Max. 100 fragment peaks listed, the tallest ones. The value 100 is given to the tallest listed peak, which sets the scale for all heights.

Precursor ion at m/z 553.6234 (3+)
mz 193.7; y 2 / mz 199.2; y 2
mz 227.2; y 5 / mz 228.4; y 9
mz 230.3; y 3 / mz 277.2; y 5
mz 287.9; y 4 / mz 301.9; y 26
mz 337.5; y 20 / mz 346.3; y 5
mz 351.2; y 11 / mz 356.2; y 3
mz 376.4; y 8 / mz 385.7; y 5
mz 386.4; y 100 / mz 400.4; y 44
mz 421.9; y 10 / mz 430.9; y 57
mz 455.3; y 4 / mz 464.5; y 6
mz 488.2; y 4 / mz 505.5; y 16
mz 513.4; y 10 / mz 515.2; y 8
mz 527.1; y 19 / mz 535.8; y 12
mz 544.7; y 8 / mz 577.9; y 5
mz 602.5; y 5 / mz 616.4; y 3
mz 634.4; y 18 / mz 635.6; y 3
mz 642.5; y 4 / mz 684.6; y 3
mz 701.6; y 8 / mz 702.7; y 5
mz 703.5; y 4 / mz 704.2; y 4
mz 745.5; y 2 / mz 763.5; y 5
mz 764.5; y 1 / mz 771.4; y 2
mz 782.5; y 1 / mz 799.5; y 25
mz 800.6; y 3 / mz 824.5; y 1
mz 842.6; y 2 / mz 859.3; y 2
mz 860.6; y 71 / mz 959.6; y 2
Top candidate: [TMT6plex]-RS[Phospho]FVPEEEK[TMT6plex] (almost certain)
PTMs: a TMT 6/10/11-plex tag on the N-terminus, phosphorylation on S2 and a TMT 6/10/11-plex tag on K9
Monoisotopic mass: 1657.8482 Da
Precursor error: +0.1 ppm
Share of listed intensity explained: 80%
Order taken from the database: S2-F3
Interpreted peaks:
  228.4 b2-H3PO4^2
  301.9 b3-H3PO4^2
  351.2 b3^2 or b4-H3PO4^2
  376.4 y1
  386.4 b1
  400.4 b4^2
  421.9 y5-H2O^2
  430.9 y5^2
  455.3 b2-H3PO4
  464.5 b6-H3PO4^2
  505.5 y2
  513.4 b6^2
  577.9 b7^2
  602.5 b3-H3PO4
  616.4 y3-H2O
  634.4 y3
  635.6 y3 isotope
  642.5 b8^2
  701.6 b4-H3PO4
  702.7 b4-H3PO4 isotope
  745.5 y4-H2O
  763.5 y4
  764.5 y4 isotope
  799.5 b4
  800.6 b4 isotope
  842.6 y5-H2O
  860.6 y5
  959.6 y6

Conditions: This sample is of Homo sapiens origin. Sample conditions: strain: ALL-5 primary acute lymphoblastic leukemia cells; material: cells (G1 phase, elutriated); health: acute lymphoblastic leukemia; medium: Iscove's Modified Dulbecco's Medium with supplements; extract: phosphopeptide enriched (TiO2 and Fe-NTA). The digestion used trypsin. Instrument = Orbitrap Fusion Lumos. Expect fragment mass errors of up to 0.5 m/z.